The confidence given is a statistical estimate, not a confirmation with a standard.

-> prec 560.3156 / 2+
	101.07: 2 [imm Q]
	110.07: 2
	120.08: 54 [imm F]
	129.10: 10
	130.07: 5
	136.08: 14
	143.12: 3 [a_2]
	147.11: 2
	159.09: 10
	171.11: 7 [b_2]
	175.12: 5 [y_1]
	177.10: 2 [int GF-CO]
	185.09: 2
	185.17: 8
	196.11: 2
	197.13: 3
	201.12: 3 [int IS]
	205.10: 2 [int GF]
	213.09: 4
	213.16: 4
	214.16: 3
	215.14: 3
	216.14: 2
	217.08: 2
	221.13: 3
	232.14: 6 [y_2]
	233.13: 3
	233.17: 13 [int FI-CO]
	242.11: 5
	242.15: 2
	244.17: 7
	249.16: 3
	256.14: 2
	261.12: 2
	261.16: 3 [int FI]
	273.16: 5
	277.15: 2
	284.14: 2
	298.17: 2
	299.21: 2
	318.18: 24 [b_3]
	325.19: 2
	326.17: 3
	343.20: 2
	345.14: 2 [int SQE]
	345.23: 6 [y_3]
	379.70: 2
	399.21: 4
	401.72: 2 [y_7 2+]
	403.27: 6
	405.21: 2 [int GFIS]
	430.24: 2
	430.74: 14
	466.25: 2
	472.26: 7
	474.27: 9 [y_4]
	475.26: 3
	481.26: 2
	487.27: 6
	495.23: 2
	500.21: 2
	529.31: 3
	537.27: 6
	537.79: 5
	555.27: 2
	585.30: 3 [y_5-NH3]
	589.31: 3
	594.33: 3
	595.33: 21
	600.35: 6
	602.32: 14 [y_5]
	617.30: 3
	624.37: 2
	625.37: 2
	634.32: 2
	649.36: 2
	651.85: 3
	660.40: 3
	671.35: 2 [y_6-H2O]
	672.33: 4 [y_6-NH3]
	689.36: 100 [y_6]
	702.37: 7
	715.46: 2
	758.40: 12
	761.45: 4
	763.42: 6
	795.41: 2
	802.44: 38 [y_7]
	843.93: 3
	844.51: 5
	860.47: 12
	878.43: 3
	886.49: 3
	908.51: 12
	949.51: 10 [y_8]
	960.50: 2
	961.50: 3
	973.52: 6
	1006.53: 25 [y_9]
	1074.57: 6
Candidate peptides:
1) LGFISQEIGR (99%)
Mods: none
Theoretical neutral mass: 1118.6084 Da
Error: +7.4 ppm
Taxon: Cellulophaga lytica
Neutral mass: 1118.617 Da
Likely co-fragmented peptide: QLTPDPWTDITSKYPVHSR [z=4] - 242.15 [b_2], 343.20 [b_3], 399.21 [y_3], 555.27 [b_5], 595.33 [y_5], 758.40 [y_6], 886.49 [y_7], 973.52 [y_8], 1074.57 [y_9]

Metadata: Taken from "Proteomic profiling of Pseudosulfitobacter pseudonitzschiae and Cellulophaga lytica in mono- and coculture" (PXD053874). Species in the dataset: Cellulophaga lytica and Pseudosulfitobacter pseudonitzschiae. The sample: material: cells from agar colonies; medium: RMAR agar (1.2% agar). Peptides were generated by digestion with trypsin. The peptide ions were fragmented by HCD; the mass spectrometer was Orbitrap Exploris 480.